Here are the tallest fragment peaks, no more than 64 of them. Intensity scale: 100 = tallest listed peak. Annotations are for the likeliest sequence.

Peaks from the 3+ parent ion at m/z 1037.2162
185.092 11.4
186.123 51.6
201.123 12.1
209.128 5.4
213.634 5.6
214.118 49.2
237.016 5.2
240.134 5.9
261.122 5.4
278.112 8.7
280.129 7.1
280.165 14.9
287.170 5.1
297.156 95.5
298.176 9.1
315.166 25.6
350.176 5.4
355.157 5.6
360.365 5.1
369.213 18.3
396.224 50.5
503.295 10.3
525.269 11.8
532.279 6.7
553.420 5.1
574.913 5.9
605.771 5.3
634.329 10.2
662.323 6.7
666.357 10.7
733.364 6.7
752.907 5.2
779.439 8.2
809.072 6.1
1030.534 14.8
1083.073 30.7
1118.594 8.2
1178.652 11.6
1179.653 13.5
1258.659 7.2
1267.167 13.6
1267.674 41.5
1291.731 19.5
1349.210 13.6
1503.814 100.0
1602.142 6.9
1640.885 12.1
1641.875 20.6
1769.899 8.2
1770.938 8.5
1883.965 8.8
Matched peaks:
* 185.092 = internal PS
* 186.123 = a2
* 201.123 = internal VT
* 214.118 = b2
* 240.134 = internal APA
* 261.122 = internal YP
* 280.165 = internal PSL-H2O
* 287.170 = a3
* 297.156 = b3-H2O
* 298.176 = internal PSL
* 315.166 = b3
* 369.213 = internal PSLA
* 396.224 = b4-H2O
* 503.295 = y5
* 525.269 = internal PALNE
* 662.323 = internal PALNEH
* 666.357 = y6
* 779.439 = y7
* 1083.073 = y20^2
* 1118.594 = y21^2
* 1178.652 = y11
* 1179.653 = y11 M+1
* 1258.659 = y24-NH3^2
* 1267.167 = y24^2
* 1291.731 = y12
* 1503.814 = y14
* 1640.885 = y15
* 1641.875 = y15 M+1
* 1769.899 = y16
* 1883.965 = y17
Peptide candidates:
* NVTVYPSLAPALNEHPDINTALIYLGASR (99%)
Calculated monoisotopic mass: 3108.6244 Da; Error: +0.8 ppm; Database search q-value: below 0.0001; Protein's organism: Chlorobaculum tepidum; Order not shown by the fragments: N1-V2, V4-Y5, P6-L8, P10-L12, P16-D17, N19-L22, L25-R29

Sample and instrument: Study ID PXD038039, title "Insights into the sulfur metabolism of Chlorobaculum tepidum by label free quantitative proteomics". The biological source of the sample is Chlorobaculum tepidum TLS. Conditions of this sample: material: whole cell lysate; time: 40 hours post incubation. The protease here was trypsin. Peptides were fragmented with HCD.